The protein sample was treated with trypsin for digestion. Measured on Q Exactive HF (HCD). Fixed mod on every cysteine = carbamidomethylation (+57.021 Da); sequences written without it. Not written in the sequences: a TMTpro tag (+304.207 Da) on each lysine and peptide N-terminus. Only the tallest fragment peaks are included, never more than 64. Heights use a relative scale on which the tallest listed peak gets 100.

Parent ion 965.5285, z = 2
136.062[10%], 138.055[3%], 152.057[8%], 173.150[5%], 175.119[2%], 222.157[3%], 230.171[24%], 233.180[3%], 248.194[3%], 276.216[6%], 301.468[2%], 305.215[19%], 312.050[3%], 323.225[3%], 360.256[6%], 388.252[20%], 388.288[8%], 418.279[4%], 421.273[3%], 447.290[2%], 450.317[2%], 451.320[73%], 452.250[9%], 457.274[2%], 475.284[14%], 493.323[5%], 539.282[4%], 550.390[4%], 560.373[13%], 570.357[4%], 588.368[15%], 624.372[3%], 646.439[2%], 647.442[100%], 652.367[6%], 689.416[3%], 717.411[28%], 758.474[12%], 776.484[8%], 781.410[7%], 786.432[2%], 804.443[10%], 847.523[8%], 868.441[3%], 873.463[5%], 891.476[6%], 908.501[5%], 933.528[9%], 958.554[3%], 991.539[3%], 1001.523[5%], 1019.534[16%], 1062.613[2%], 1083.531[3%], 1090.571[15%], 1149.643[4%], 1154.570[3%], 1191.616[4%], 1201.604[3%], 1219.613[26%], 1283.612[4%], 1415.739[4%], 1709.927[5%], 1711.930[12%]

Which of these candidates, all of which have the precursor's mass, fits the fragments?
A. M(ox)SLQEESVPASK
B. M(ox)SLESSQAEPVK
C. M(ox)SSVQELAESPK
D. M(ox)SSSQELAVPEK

Answer: B

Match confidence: very strong, 99%
Ions assigned:
451.32	y1 +K
550.39	y2 +V
647.44	y3 +P
776.48	y4 +E
847.52	y5 +A
1062.61	y7 +SQ
1149.64	y8 +S
452.25	b1 +M(ox)
539.28	b2 +S
652.37	b3 +L
781.41	b4 +E
868.44	b5 +S
1083.53	b7 +SQ
1154.57	b8 +A
1283.61	b9 +E
758.47	y4-H2O
958.55	y6-NH3
475.28	b2-CH4SO
588.37	b3-CH4SO
717.41	b4-CH4SO
804.44	b5-CH4SO
891.48	b6-CH4SO
1019.53	b7-CH4SO
1090.57	b8-CH4SO
1219.61	b9-CH4SO
1415.74	b11-CH4SO
624.37	a3
933.53	precursor-CH4SO^2
305.22	tag ion